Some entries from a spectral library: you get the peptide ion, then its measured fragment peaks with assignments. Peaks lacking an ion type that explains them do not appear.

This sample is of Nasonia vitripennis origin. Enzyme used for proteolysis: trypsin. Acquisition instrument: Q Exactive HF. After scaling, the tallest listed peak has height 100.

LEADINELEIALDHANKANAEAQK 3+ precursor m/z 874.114
215.139	87	a2
243.133	100	b2
244.093	9	int. NE
314.171	16	b3
316.114	11	int. EAD
346.208	17	y3
357.177	10	y7-H2O++
411.185	8	b4-H2O
429.197	43	b4
475.251	7	y4
486.221	8	int. NELE
514.287	12	a5
542.282	11	b5
591.303	9	y11++
660.327	10	y6
731.369	14	y7
740.878	15	y14++
785.366	12	b7
797.420	21	y15++
853.437	8	y16-NH3++
861.940	29	y16++
898.448	10	b8
918.482	33	y17++
973.501	11	y9
983.006	27	y18++
1031.511	18	y19-NH3++
1040.025	81	y19++
1044.542	14	y10
1096.571	25	y20++
1154.085	25	y21++
1154.581	38	y21++ iso1
1181.096	21	y22-NH3++
1181.595	38	y11
1189.605	80	y22++
1245.610	9	y23-NH3++
1254.123	12	y23++
1296.631	15	y12
1409.708	12	y13
1480.741	15	y14
P(correct): 99%

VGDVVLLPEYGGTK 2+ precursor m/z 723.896
129.102	16	a2
130.086	4	y1-NH3
136.076	16	immonium Y
147.113	6	y1
157.097	5	b2
171.150	4	int. VV-CO
185.164	9	int. VL-CO
187.107	9	int. DV-CO
199.143	6	int. VV
213.159	10	int. VL
215.102	4	int. DV
227.102	4	int. PE
227.175	2	int. LL
244.130	4	a3
272.123	58	b3
278.114	4	int. YGG
312.227	6	int. VVL
314.170	2	int. DVV
343.197	30	a4
362.203	8	y4
371.191	43	b4
442.264	9	a5
470.261	11	b5
525.266	14	y5
555.350	5	a6
583.344	7	b6
733.347	7	y7-H2O
751.360	100	y7
846.431	4	y8-H2O
864.444	42	y8
977.529	53	y9
1076.597	32	y10
1347.701	4	y13
P(correct): 99%